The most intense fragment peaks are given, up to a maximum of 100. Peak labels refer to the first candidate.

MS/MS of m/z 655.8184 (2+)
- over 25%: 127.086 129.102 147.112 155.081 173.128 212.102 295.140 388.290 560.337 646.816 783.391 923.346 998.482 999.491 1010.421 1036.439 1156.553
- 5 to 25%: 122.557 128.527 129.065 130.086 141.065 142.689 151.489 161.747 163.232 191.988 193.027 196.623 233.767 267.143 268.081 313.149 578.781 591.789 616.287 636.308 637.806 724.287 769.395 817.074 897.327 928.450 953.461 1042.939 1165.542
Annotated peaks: a2 at 127.09; AG internal at 129.07; y1-H2O at 129.10; y1-NH3 at 130.09; y1 at 147.11; b2 at 155.08; b3 at 212.10; b4-H2O at 295.14; b4 at 313.15; y3 at 388.29; y5 at 560.34; y11 2+ at 578.78; precursor-H2O 2+ at 646.82; b10 at 923.35; y9 at 998.48; y11 at 1156.55
Top hit: [Delta:H(2)C(2)]-GAGTADDHGDLKK (85%)
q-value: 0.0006
Protein's organism: Flavobacterium johnsoniae
Observed mass: 1309.622 Da
Order taken from the database: G1-A2, A5-H8, G9-D10, L11-K12

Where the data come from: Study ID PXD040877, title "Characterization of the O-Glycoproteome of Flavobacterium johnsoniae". This one is from Flavobacterium johnsoniae UW101. Sample conditions: strain: UW101; extract: SDS-PAGE gel bands, trypsin digest. For digestion, trypsin was used. MS used: Orbitrap Fusion Lumos.